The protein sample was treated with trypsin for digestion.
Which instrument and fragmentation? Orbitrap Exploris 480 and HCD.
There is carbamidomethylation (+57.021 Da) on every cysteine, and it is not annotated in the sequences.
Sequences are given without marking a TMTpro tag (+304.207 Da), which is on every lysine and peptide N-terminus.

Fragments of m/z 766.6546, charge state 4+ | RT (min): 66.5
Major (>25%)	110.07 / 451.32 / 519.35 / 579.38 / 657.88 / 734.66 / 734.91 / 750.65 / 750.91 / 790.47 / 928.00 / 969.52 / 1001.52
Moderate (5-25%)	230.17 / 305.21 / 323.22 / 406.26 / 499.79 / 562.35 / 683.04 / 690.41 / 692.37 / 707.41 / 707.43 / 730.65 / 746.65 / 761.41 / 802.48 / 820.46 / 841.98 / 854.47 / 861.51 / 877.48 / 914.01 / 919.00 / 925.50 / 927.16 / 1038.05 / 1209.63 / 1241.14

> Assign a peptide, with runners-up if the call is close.
TIPWLENRVPENTM[Oxidation]HAM[Oxidation]QQK
Conf.: confident, 99%

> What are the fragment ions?
m/z 451.32: y1
m/z 579.38: y2
m/z 707.43: y3
m/z 854.47: y4
m/z 925.50: y5
m/z 406.26: b1
m/z 519.35: b2
m/z 802.48: b4
m/z 657.88: b8 2+
m/z 707.41: b9 2+
m/z 820.46: b11 2+
m/z 877.48: b12 2+
m/z 928.00: b13 2+
m/z 1001.52: b14 2+
m/z 562.35: y2-NH3
m/z 690.41: y3-NH3
m/z 790.47: y4-CH4SO
m/z 861.51: y5-CH4SO
m/z 919.00: b13-H2O 2+
m/z 750.65: prec-CH4SO 4+
m/z 110.07: H immonium
m/z 305.21: cleaved tag
m/z 750.91: prec-CH4SO 4+ 13C

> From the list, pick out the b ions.
b1, b2, b4, b8, b9, b11, b12, b13 and b14.